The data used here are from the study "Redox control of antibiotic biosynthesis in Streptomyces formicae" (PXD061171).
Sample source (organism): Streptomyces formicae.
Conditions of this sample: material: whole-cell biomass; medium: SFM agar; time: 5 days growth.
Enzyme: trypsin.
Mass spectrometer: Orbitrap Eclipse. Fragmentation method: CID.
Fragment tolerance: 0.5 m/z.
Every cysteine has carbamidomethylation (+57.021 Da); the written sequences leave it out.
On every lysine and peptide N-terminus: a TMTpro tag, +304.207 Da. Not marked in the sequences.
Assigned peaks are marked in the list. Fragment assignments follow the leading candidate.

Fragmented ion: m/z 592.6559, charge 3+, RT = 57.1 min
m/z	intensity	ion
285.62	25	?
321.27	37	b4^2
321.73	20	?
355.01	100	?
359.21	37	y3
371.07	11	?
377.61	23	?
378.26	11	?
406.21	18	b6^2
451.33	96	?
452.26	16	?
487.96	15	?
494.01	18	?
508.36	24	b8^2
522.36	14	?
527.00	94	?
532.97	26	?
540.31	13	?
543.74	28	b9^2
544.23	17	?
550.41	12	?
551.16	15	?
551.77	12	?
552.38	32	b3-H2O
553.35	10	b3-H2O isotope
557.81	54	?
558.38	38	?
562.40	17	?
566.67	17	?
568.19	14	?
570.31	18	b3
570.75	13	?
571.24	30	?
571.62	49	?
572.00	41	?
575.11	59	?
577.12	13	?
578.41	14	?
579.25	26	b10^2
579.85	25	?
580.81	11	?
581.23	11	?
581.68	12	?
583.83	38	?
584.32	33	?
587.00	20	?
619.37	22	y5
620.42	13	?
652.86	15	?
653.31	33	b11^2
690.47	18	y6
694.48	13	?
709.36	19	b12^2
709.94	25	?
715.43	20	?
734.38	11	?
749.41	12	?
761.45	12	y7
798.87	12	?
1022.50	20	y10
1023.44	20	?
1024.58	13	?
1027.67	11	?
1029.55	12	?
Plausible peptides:
- GAHAIGGM[+15.9949]AAFIPSR (99%)
Formula: C72[13C]7H127N21[15N]2O21S; Theoretical neutral mass: 1774.9473 Da; Matched intensity: 22%; Bond coverage: 9 of 14; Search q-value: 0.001